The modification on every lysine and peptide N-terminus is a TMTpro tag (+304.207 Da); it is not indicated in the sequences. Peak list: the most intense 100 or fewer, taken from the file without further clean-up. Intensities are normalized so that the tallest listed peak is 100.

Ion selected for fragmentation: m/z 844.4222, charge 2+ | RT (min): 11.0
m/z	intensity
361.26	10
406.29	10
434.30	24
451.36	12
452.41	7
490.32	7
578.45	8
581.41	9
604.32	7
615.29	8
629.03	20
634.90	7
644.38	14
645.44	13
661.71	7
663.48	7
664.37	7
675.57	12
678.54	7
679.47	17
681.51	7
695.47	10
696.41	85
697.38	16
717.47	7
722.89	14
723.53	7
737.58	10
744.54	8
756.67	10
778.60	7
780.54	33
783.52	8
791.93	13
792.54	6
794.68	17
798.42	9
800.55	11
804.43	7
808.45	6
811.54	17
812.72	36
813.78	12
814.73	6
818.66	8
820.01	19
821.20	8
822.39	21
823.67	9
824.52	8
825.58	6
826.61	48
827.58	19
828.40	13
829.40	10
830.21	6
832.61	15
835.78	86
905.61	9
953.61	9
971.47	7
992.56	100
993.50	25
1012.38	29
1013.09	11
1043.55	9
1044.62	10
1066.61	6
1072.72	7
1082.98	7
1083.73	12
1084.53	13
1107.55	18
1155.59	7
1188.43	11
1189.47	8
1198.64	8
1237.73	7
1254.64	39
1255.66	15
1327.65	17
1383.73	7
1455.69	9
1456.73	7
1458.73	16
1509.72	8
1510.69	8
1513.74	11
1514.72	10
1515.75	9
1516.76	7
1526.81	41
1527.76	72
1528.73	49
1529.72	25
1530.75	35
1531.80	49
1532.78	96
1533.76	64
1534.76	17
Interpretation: EFDSSTLNESVR
Conf.: 99%
PTMs: only the fixed ones | Mass error: -5.1 ppm | Explained intensity: 31% | Bonds covered: 9 of 11 | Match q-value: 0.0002 | Protein match: Protein YIPF6 (YIPF6, Q96EC8) | Location: 48-59 | Protein's organism: Homo sapiens | Precursor neutral mass: 1686.830 Da | Residues whose order the peaks leave open: S5-T6, S10-V11
Peak annotations: 361.26 [y3], 490.32 [y4], 604.32 [y5], 717.47 [y6], 905.61 [y8], 992.56 [y9], 1107.55 [y10], 1254.64 [y11], 434.30 [b1], 581.41 [b2], 696.41 [b3], 783.52 [b4], 971.47 [b6], 1084.53 [b7], 1198.64 [b8], 1327.65 [b9], 1513.74 [b11], 1237.73 [y11-NH3], 1066.61 [b7-H2O], 406.29 [a1], 835.78 [p-H2O 2+], 697.38 [b3 M+1], 993.50 [y9 M+1], 1255.66 [y11 M+1], 1514.72 [b11 M+1]

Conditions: Species of origin: Homo sapiens. HEK293T cells were subjected to Torin1 treatment or withdrawal of single amino acids, and newly synthesized proteins were labelled with azidohomoalanine, enriched on streptavidin and quantified by TMTpro 16plex. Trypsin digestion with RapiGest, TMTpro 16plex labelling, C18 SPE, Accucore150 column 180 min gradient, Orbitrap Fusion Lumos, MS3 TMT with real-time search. The peptides come from proteins digested with trypsin. The measurements used Orbitrap Fusion Lumos as the mass spectrometer and CID for fragmentation. Fragment tolerance: 0.5 m/z.